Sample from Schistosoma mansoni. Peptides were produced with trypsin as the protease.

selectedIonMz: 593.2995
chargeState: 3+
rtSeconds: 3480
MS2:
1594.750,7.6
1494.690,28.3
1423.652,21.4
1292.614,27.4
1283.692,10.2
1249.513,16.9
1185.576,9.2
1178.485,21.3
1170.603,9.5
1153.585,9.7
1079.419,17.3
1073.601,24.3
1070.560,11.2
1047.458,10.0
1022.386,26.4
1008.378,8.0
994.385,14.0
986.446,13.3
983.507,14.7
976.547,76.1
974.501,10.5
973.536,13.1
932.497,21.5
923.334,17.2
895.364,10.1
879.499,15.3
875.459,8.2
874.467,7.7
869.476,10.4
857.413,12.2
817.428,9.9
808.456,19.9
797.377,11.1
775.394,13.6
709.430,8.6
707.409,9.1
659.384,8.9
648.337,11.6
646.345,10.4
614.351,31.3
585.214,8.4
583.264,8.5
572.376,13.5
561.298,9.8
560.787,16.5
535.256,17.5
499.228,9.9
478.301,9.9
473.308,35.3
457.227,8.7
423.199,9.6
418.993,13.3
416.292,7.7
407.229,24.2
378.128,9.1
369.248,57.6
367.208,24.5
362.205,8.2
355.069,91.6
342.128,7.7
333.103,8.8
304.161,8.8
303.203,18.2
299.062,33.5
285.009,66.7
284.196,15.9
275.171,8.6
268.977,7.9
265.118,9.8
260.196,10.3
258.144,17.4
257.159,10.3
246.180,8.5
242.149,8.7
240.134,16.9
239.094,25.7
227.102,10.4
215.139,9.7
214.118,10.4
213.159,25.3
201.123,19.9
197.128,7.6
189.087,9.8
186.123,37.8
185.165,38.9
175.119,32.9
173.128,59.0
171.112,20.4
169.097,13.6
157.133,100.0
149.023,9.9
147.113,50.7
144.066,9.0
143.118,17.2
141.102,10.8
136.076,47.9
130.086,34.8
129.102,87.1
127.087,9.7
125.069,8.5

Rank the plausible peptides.
  AIVAMGDHNC(cam)HVGLGVK [99%]

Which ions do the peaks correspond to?
129.102 -> y1-H2O | 130.086 -> y1-NH3 | 147.113 -> y1 | 157.133 -> a2 | 246.180 -> y2 | 284.196 -> b3 | 303.203 -> y3 | 473.308 -> y5 | 560.787 -> y10²⁺ | 572.376 -> y6 | 709.430 -> y7 | 797.377 -> y15²⁺ | 983.507 -> y9 | 1292.614 -> y12 | 1423.652 -> y13 | 1494.690 -> y14

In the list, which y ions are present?
y1, y2, y3, y5, y6, y7, y9, y10, y12, y13, y14 and y15.